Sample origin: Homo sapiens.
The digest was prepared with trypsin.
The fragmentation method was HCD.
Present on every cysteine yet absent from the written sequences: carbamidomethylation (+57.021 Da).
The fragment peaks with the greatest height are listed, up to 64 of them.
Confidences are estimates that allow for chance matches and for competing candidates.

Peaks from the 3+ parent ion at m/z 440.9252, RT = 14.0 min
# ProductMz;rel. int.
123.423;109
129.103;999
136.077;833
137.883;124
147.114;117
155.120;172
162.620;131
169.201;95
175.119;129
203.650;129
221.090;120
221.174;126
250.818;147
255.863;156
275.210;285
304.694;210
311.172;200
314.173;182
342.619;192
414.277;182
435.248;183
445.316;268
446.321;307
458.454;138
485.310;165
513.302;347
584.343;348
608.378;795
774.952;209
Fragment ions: y1 +K at 147.114, y2 +K at 275.210, y4 +GI at 445.316, y5 +Y at 608.378, y5++ at 304.694, b5 at 513.302, b6 +A at 584.343, y1-H2O at 129.103, b3-H2O at 311.172, a5 at 485.310, p-NH3+++ at 435.248, internal-AEI at 314.173, imm Y at 136.077
Peptide: KAEIAAEYGIKK
Certainty: 99%
Next best: none found
Mods: none | Precursor mass error: +6.7 ppm | Explained intensity: 67% | Cleavages seen: 6 of 11 | Taxon: Homo sapiens | Neutral mass: 1319.754 Da | Order taken from the database: K1-A5, G9-I10